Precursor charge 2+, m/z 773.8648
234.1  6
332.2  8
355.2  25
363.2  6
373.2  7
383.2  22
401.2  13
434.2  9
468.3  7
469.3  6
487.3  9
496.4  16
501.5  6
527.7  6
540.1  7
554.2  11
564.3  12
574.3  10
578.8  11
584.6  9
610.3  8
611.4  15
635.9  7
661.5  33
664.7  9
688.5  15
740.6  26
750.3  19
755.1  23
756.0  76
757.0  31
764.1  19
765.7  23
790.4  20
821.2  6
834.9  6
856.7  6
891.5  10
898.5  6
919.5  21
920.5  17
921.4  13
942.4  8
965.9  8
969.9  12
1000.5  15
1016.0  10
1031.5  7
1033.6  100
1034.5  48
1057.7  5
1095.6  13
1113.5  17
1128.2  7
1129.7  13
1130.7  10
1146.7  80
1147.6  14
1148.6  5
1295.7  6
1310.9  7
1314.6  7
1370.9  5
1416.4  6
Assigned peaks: 234.1 y2, 363.2 y3, 434.2 y4, 661.5 y6, 790.4 y7, 919.5 y8, 1033.6 y9, 1146.7 y10, 401.2 b4, 1000.5 b9, 1113.5 b10, 1129.7 y10-NH3, 383.2 b4-H2O, 496.4 b5-H2O, 610.3 b6-H2O, 611.4 b6-NH3, 1095.6 b10-H2O, 1295.7 b12-H2O, 373.2 a4, 1034.5 y9 M+1, 1130.7 y10-NH3 M+1, 1147.6 y10 M+1
Candidates, best first:
* ES[+27.9949]GVINEENIAESK (prob. 45%)
* [+27.9949]-ESGVINEENIAESK (prob. 35%)
Same sequence; the site is what is uncertain.

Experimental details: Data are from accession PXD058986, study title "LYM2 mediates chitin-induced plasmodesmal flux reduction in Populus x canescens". Organism of origin: Populus tremula x Populus alba. Recorded for this sample: strain: INRA 717-1B4; material: leaf; extract: chitin bead affinity pull-down, SDS-PAGE gel slice in-gel tryptic digest. The enzyme used for digestion was trypsin. Spectra from LTQ Orbitrap Velos. Low-resolution MS/MS; allow 0.5 m/z on fragment masses.